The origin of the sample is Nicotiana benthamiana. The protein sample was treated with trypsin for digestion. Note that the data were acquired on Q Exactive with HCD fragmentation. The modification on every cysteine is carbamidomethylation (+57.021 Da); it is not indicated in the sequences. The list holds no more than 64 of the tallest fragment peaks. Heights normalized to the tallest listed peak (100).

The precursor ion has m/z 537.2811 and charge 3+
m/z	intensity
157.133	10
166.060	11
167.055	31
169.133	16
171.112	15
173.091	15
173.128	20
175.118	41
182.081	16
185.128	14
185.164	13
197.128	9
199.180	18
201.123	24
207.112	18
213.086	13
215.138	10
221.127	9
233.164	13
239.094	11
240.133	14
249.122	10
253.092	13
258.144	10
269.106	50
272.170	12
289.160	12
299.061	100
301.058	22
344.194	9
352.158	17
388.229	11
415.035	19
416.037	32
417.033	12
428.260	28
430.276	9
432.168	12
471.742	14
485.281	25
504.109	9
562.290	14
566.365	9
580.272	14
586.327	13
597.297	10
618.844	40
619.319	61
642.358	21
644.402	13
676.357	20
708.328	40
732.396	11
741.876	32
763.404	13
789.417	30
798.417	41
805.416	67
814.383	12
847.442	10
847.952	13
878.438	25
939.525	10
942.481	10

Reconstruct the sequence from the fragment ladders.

The precursor's neutral mass is 1608.821 Da, given m/z 537.2811 and charge 3+.

y ions in order from the C-terminus, measured from water plus a proton (19.018):
y1 175.118: +156.100 = R
y(n) 289.160: +114.042 = possibly N, or G + G
y(n) 388.229: +99.069 = V
y(n) 562.290: +174.061 = possibly S + S
y(n) 619.319: +57.029 = G
y(n) 732.396: +113.077 = L/I
y(n) 789.417: +57.021 = G
Step from the final y ion to the whole peptide (MH+): 820.41 = a gap (residues unknown)

b ions: N-terminus first, starting mass one proton (1.007):
b2 253.092: +252.085 = a gap that could be D + H
b3 352.158: +99.066 = V
b5 580.272: +228.114 = a gap that could be D + L/I, or E + V
b6 708.328: +128.056 = Q
b8 878.438: +170.110 = a gap that could be A + V, or G + L/I

Between the cleavages of b 708.328 and y 789.417, by the precursor mass: 113.09 = L/I

So far the sequence reads <252.085>V<228.114>QLGLG<174.061>V<114.042>R, with masses in place of the unread parts. Read L as L or I.

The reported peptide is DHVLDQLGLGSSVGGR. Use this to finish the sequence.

- DH: calculated 252.086, observed 252.085
- LD: calculated 228.111, observed 228.114
- SS: calculated 174.064, observed 174.061
- GG: calculated 114.043, observed 114.042
Whole peptide: calculated 1608.822 Da, measured 1608.821.

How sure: 0.99
Explained peaks: 805.416 = prec^2, 619.319 = y7, 175.118 = y1, 708.328 = b6, 789.417 = y9, 878.438 = b8, 352.158 = b3, 240.133 = internal-LGS-18, 562.290 = y6, 580.272 = b5, 253.092 = b2, 289.160 = y3, 732.396 = y8, 388.229 = y4, 258.144 = internal-LGS